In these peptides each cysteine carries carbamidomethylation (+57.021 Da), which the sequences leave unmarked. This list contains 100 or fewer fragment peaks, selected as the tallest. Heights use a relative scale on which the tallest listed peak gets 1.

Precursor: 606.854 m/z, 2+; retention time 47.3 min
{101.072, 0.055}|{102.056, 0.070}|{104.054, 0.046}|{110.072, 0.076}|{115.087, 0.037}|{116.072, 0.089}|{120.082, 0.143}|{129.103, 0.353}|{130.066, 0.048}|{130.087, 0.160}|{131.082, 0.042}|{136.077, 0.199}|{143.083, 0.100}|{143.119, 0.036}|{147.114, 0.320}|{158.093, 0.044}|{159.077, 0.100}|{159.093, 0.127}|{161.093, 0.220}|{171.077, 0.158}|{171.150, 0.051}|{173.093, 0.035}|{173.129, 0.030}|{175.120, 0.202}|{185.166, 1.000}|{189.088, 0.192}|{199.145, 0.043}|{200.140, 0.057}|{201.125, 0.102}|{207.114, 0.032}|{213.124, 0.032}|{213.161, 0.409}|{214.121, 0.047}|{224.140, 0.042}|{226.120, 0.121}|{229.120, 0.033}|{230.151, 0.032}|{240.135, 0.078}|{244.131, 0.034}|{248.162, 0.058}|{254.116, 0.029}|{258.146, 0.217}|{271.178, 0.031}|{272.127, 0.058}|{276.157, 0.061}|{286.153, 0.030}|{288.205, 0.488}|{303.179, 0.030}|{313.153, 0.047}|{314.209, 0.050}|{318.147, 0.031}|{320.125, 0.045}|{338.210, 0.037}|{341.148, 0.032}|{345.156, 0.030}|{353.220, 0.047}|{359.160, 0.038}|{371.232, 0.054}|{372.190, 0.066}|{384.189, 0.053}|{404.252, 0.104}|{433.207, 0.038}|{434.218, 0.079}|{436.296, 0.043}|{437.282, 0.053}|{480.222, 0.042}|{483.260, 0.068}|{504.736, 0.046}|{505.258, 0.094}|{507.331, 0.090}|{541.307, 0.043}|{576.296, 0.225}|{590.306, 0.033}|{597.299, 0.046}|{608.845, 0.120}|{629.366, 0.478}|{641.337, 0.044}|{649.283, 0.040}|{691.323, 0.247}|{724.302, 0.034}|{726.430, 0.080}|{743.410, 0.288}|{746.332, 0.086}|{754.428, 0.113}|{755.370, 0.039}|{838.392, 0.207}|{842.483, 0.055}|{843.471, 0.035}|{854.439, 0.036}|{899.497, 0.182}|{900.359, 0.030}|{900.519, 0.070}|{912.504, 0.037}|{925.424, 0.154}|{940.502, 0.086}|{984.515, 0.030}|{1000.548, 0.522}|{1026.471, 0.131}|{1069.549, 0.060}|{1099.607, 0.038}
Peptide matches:
1. IVTGVNPQSAVK, probability 0.99
Modifications: none | Chemical formula: C53H93N15O17 | Intensity explained: 43% | Organism: Candida albicans | Observed mass: 1211.693 Da
Annotated peaks:
- 101.07: immonium Q
- 129.10: y1-H2O+
- 130.09: y1-NH3+
- 147.11: y1+
- 185.17: a2+
- 213.16: b2+
- 240.14: int. VTG-H2O
- 258.15: int. VTG
- 313.15: int. PQS
- 314.21: b3+
- 353.22: b4-H2O+
- 371.23: b4+
- 372.19: int. TGVN
- 384.19: int. PQSA
- 404.25: y4+
- 483.26: int. PQSAV
- 541.31: y11-H2O++
- 629.37: y6+
- 743.41: y7+
- 842.48: y8+
- 899.50: y9+
- 1000.55: y10+
Probable co-eluting peptide: TSTSFDAAMQR [z=2] - y1+ 175.12, b2+ 189.09, y2+ 303.18, y3+ 434.22, y4+ 505.26, y5+ 576.30, y6+ 691.32, y7+ 838.39, y8+ 925.42, y9+ 1026.47

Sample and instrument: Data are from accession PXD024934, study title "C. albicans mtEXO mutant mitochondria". Sample: Candida albicans. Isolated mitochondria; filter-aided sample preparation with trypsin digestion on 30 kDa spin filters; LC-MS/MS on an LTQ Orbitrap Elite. Conditions of this sample: material: isolated mitochondria; extract: FASP trypsin digest. Proteolytic enzyme: trypsin. Fragmentation: HCD; instrument: LTQ Orbitrap Elite.